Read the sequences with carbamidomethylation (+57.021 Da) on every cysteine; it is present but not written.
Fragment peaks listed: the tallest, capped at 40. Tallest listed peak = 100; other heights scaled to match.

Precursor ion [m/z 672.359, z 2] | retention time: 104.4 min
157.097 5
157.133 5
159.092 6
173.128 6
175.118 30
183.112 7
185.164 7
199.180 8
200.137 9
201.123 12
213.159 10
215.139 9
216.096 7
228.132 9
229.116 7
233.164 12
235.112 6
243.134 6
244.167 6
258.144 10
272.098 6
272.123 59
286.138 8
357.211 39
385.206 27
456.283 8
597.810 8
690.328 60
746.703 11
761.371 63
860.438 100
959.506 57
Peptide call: VGDIVVAGSQWGR
Estimated confidence: almost certain
Competing matches: none
Matched intensity: 81% | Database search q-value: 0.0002 | Neutral mass: 1342.703 Da | Order taken from the database: V1-G2, G8-G12
Labelled peaks:
157.097: b2
159.092: imm W
175.118: y1
185.164: internal IV-CO
201.123: internal DI-CO
213.159: internal IV
216.096: internal SQ
228.132: internal VAG
229.116: internal DI
272.123: b3
286.138: internal GDI
357.211: a4
385.206: b4
690.328: y6
761.371: y7
860.438: y8
959.506: y9

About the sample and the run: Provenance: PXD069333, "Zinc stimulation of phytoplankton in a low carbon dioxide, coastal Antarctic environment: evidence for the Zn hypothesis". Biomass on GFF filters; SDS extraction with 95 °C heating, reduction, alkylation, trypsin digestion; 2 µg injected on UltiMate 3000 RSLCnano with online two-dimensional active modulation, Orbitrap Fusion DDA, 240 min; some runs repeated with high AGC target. The digestion used trypsin. Spectra were acquired on Orbitrap Fusion.